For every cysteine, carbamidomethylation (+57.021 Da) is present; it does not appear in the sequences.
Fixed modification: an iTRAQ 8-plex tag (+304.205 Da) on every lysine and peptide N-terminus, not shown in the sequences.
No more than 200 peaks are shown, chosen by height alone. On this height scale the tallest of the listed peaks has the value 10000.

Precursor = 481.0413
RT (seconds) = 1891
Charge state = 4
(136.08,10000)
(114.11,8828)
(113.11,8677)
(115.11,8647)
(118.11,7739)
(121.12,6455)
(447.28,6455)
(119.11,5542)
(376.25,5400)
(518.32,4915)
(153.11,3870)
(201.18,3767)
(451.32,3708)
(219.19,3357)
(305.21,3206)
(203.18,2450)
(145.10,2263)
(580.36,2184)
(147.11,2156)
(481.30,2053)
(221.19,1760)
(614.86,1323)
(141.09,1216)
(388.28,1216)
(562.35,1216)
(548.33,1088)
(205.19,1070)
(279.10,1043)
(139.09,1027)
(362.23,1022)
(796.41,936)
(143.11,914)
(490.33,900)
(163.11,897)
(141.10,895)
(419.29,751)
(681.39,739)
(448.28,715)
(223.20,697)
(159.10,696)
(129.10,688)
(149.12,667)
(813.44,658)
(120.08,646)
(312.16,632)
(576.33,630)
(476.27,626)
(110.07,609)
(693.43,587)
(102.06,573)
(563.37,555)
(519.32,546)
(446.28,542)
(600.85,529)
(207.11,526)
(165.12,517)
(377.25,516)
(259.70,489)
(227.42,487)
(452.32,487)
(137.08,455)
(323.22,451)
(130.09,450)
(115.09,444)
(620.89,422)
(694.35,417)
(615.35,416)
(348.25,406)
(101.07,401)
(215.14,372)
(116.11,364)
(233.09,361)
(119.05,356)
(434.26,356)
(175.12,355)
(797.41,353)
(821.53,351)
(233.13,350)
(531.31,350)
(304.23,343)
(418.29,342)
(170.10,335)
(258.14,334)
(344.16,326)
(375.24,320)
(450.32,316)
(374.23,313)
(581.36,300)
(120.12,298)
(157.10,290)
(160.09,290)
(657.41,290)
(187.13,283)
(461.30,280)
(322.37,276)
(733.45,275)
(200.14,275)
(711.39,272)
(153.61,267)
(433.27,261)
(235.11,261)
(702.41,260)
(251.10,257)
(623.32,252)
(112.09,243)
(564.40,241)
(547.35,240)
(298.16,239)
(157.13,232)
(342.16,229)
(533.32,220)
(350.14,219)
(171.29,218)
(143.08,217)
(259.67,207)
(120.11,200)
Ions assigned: immonium E (102.06) | reporter (113.11) | reporter (114.11) | internal AA-CO (115.09) | reporter (115.11) | reporter (116.11) | reporter (118.11) | reporter (119.11) | reporter (120.11) | reporter (120.12) | reporter (121.12) | immonium Y (136.08) | immonium Y isotope (137.08) | internal AA (143.08) | internal YD (279.10) | whole tag (305.21) | a1 (348.25) | b1 (376.25) | b1 isotope (377.25) | a2 (419.29) | b2 (447.28) | b2 isotope (448.28) | y1 (451.32) | y1 isotope (452.32) | a3 (490.33) | b3 (518.32) | b3 isotope (519.32) | internal DK (548.33) | y2-H2O (562.35) | y4 2+ (563.37) | y2 (580.36) | y2 isotope (581.36) | b6 2+ (614.86) | y5 2+ (620.89) | b4 (681.39) | y3 (693.43) | y6 2+ (702.41) | internal YDK (711.39) | b5 (796.41)
Proposed peptide: AAAYDKLEK (firm)
Modifications: only the fixed ones; Intensity explained: 65%; Backbone bonds with an ion: 8 of 8; Protein: Myosin-11 (MYH11, A0A452E5B5); Position in protein: 1412-1420; Residues whose order the peaks leave open: none

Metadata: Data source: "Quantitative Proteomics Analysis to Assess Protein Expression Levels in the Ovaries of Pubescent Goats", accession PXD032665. The sample originates from Capra hircus. Experimental condition: strain: Anhui white goat; material: ovary; itraq mix: prepubertal and pubertal ovaries. Digestion of the proteins employed trypsin. Instrument: Q Exactive HF.